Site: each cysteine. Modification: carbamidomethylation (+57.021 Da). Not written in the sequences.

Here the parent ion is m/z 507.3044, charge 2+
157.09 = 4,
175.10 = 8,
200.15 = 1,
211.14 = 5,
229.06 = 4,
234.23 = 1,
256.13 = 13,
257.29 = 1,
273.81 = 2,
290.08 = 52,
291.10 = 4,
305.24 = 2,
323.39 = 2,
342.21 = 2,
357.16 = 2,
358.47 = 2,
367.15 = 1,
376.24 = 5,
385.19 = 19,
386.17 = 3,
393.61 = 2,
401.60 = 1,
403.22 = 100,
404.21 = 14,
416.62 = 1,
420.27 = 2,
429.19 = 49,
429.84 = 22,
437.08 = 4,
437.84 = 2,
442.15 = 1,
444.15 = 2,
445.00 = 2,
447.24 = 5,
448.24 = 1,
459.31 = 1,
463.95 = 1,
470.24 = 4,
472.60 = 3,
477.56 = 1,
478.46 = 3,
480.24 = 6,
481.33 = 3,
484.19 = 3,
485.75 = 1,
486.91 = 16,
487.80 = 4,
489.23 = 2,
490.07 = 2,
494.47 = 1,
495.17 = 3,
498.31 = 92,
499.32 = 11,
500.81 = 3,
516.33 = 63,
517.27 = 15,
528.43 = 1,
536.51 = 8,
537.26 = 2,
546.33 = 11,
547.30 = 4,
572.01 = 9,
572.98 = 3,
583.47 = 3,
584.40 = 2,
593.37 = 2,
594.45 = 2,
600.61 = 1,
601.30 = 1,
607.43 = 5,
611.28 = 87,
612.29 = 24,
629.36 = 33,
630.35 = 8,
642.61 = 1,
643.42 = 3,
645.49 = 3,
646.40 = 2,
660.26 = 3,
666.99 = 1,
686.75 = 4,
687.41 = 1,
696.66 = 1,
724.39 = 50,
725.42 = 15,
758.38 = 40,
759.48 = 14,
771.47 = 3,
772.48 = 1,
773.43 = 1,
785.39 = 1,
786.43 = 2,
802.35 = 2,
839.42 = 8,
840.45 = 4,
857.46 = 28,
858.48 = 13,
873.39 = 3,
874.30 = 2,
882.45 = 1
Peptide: GVVELLIDR
Reliability: tentative, 50%
Could also be: GVVELLLDR, tentative, 50%
I/L variants: identical fragment masses.
Precursor neutral mass: 1012.594 Da
Assigned peaks (first sequence):
- 175.10: y1
- 256.13: b3
- 290.08: y2
- 357.16: a4
- 385.19: b4
- 403.22: y3
- 404.21: y3 M+1
- 429.19: y7++
- 480.24: b5-H2O
- 498.31: prec-H2O++
- 516.33: y4
- 517.27: y4 M+1
- 593.37: b6-H2O
- 611.28: b6
- 629.36: y5
- 630.35: y5 M+1
- 724.39: b7
- 725.42: b7 M+1
- 758.38: y6
- 759.48: y6 M+1
- 839.42: b8
- 857.46: y7
- 858.48: y7 M+1

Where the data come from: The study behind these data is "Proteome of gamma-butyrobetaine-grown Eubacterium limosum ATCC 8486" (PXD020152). The sample analysed here came from Eubacterium limosum. The sample: strain: ATCC 8486; genome: CP019962.1; material: cells; treatment: gamma-butyrobetaine as growth substrate; dose: 50 mM; medium: defined anaerobic low salt medium. Protease for the digest: trypsin. Instrument used: Orbitrap Fusion. Fragment masses are of low resolution, good to about 0.5 m/z.